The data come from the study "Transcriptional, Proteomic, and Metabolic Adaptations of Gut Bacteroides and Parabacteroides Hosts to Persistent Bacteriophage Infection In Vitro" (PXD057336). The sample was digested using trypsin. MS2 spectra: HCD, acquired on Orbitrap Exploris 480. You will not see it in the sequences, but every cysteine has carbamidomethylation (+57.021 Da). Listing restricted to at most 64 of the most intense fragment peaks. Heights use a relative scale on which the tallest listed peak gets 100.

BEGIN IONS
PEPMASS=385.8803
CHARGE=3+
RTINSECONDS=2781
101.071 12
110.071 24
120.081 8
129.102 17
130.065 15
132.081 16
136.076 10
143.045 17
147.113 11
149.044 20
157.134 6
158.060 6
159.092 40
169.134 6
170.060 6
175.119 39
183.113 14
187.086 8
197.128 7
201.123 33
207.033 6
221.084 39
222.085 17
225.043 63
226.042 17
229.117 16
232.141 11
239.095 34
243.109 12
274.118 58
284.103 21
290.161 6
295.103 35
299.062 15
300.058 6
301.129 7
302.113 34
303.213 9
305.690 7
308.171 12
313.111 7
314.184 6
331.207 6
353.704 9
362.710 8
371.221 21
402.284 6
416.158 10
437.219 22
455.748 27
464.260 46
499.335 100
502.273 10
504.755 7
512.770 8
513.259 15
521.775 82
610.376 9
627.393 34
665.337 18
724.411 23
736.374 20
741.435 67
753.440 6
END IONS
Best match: IDWNQPVKR (confidence 99%)
Mods: none
Elemental formula: C52H82N16O14
Theoretical neutral mass: 1154.6196 Da
Precursor error: -0.5 ppm
Explained intensity: 56%
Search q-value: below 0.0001
Protein match: Methionyl-tRNA formyltransferase (fmt, A0A4Q5HA89)
Protein's organism: Bacteroides intestinalis
Neutral mass: 1154.619 Da
Residues the ladder does not order: none
Marked peaks:
* 101.071 = imm. Q
* 159.092 = imm. W
* 169.134 = internal PV-CO
* 175.119 = y1+
* 197.128 = internal PV
* 201.123 = a2+
* 229.117 = b2+
* 243.109 = internal NQ
* 274.118 = internal DW-CO
* 301.129 = internal WN
* 302.113 = internal DW
* 303.213 = y2+
* 305.690 = y5-NH3++
* 362.710 = y6-NH3++
* 371.221 = y6++
* 402.284 = y3+
* 416.158 = internal DWN
* 455.748 = y7-NH3++
* 464.260 = y7++
* 499.335 = y4+
* 512.770 = y8-H2O++
* 513.259 = y8-NH3++
* 521.775 = y8++
* 627.393 = y5+
* 724.411 = y6-NH3+
* 741.435 = y6+
Apparently also in the isolation window: LGIHAYGNVGR, charge 3, m/z 386.21; its peaks: y2+ 232.141, y3+ 331.207, y5+ 502.273, y6+ 665.337, y7+ 736.374